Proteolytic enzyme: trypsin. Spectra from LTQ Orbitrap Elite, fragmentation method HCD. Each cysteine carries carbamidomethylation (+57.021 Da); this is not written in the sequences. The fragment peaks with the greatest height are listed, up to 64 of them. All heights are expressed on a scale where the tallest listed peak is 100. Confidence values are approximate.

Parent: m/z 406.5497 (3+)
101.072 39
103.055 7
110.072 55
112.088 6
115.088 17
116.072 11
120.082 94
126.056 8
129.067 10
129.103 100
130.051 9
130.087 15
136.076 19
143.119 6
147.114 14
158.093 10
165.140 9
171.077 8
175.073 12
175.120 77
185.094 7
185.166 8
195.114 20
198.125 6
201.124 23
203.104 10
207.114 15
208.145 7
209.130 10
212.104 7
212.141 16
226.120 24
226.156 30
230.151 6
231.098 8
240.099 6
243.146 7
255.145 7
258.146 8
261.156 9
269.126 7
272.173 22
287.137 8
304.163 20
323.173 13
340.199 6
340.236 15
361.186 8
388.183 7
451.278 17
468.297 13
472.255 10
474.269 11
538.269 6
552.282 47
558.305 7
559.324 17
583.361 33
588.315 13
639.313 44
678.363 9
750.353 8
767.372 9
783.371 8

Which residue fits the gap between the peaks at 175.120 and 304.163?
Subtraction gives 129.043, which matches the residue mass of glutamate (E) (129.043).

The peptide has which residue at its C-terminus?
R, arginine.

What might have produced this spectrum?
KPPQQSFTER
Est. probability: 99%

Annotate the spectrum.
175.120 [y1], 304.163 [y2], 552.282 [y4], 639.313 [y5], 767.372 [y6], 226.156 [b2], 158.093 [y1-NH3], 287.137 [y2-NH3], 388.183 [y3-NH3], 750.353 [y6-NH3], 208.145 [b2-H2O], 209.130 [b2-NH3], 323.173 [internal PPQ], 538.269 [internal PPQQS], 101.072 [immonium Q], 112.088 [immonium R-NH3], 120.082 [immonium F]